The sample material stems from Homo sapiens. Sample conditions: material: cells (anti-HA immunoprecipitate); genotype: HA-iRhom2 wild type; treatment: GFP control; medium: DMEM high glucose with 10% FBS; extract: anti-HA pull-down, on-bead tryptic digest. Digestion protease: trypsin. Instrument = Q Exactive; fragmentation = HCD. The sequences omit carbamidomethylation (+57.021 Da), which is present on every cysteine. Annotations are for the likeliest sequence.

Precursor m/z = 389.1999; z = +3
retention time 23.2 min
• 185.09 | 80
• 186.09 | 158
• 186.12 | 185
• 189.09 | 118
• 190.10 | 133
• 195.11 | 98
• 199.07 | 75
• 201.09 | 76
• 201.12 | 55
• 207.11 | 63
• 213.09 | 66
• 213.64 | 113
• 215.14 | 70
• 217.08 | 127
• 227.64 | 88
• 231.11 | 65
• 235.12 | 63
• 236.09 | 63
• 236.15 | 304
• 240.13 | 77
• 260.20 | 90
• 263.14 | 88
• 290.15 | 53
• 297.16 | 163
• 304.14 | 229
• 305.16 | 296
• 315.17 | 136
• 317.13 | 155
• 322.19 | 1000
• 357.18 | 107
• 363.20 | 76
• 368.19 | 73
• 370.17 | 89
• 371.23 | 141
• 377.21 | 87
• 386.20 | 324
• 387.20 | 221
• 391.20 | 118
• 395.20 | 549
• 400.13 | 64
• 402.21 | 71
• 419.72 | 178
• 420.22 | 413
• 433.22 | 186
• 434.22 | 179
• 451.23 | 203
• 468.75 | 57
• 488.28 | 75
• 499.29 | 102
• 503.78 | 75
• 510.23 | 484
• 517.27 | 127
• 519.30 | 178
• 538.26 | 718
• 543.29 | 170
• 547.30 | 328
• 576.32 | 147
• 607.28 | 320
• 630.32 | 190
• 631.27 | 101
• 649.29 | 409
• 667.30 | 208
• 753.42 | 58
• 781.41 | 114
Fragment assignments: {"322.19": "y2", "451.23": "y3", "538.26": "y4", "667.30": "y5", "186.12": "b2", "315.17": "b3", "386.20": "b4", "499.29": "b5", "305.16": "y2-NH3", "433.22": "y3-H2O", "649.29": "y5-H2O", "297.16": "b3-H2O", "368.19": "b4-H2O", "185.09": "b4-NH3++"}
Plausible peptides: {"GKEALESEFR": "99%"}
Formula: C50H80N14O18; Calculated monoisotopic mass: 1164.5775 Da; Organism: Homo sapiens; Order not fixed by the main ion series: G1-K2, F9-R10